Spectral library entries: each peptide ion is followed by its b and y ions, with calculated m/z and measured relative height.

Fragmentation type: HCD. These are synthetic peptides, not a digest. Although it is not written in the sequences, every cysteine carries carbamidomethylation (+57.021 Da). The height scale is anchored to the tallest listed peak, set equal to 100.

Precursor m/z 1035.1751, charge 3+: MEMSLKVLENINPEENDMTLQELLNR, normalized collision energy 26
175.12 18 y1
261.09 24 b2
289.16 39 y2
392.13 7 b3
402.25 46 y3
479.16 4 b4
515.33 29 y4
588.29 17 b10^2+
592.25 7 b5
644.37 30 y5
644.84 6 b11^2+
701.86 6 b12^2+
720.34 6 b6
738.36 2 y12^2+
750.38 4 b13^2+
772.43 48 y6
814.90 2 b14^2+
819.41 18 b7
851.41 100 y14^2+
885.52 35 y7
908.43 12 y15^2+
932.49 16 b8
986.56 45 y8
993.96 3 b17^2+
1061.54 16 b9
1110.01 2 b19^2+
1117.60 24 y9
1175.58 19 b10
1232.63 15 y10
1256.64 4 y21^2+
1288.66 17 b11
1346.67 25 y11
1356.70 2 y23^2+
1402.71 40 b12
1475.72 15 y12
1604.76 3 y13
1628.80 2 b14
1701.81 21 y14
1815.85 3 y15

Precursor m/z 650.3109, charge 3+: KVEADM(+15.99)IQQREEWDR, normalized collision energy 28
175.12 22 y1
228.17 10 b2
357.21 4 b3
428.25 1 b4
445.71 2 y6^2+
476.23 4 y3
509.74 2 y7^2+
543.28 6 b5
573.77 3 y8^2+
605.27 3 y4
630.31 3 y9^2+
672.83 3 b11^2+
690.31 1 b6
703.83 16 y10^2+
734.31 1 y5
737.35 1 b12^2+
761.34 11 y11^2+
796.86 27 y12^2+
803.40 2 b7
830.39 11 b13^2+
861.38 100 y13^2+
887.91 10 b14^2+
910.92 67 y14^2+

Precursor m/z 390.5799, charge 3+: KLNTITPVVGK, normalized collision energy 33
147.11 37 y1
152.10 2 y3^2+
204.13 64 y2
242.19 8 b2
250.17 39 y5^2+
300.69 2 y6^2+
303.20 100 y3
336.21 7 b6^2+
356.23 11 b3
357.23 3 y7^2+
402.27 30 y4
407.76 3 y8^2+
457.28 60 b4
499.32 85 y5
570.36 19 b5
600.37 28 y6
671.41 5 b6
814.50 13 y8

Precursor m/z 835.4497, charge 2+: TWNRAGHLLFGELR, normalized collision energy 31
175.12 56 y1
288.13 15 b2
288.20 100 y2
412.20 6 b7^2+
468.74 14 b8^2+
474.27 10 y4
525.29 12 b9^2+
558.28 16 b4
598.82 5 b10^2+
621.34 12 y5
686.34 7 b6
691.85 24 b12^2+
734.42 16 y6
784.93 7 y13^2+
823.40 10 b7
847.50 10 y7
936.48 8 b8
984.56 11 y8
1041.58 13 y9
1049.56 15 b9
1112.62 23 y10
1196.63 5 b10
1382.70 43 b12
1495.78 12 b13